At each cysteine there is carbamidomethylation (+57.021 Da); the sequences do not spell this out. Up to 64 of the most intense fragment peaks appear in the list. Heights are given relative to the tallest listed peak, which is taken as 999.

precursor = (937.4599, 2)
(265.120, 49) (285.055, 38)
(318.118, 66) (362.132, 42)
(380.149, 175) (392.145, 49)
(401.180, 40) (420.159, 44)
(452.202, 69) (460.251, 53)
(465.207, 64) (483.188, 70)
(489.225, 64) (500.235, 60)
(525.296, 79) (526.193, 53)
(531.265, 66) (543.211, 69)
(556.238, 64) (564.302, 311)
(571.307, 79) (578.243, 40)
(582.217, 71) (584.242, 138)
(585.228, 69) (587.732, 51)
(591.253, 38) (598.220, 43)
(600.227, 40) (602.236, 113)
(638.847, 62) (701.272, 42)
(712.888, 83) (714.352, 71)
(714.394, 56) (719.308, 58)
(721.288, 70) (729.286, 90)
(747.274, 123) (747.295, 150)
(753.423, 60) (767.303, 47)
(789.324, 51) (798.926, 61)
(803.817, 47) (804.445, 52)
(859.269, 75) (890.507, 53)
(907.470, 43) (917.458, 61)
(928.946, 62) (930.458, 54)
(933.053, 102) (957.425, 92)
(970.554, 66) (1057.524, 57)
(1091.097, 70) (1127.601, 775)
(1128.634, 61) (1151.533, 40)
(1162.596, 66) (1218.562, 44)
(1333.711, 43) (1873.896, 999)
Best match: YDTYGFPLDLTQDAVR, leaning
What each peak is:
460.251 → y_4
917.458 → y_8
1127.601 → y_10
564.302 → y_10(2+)
380.149 → b_3
543.211 → b_4
600.227 → b_5
747.295 → b_6
957.425 → b_8
362.132 → b_3-H2O
582.217 → b_5-H2O
729.286 → b_6-H2O
928.946 → precursor-NH3(2+)
1873.896 → precursor

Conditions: The sample was prepared from Caulobacter vibrioides NA1000. Recorded for this sample: strain: NA1000; medium: PYE. Digestion was done with trypsin. The mass spectrometer was timsTOF Pro.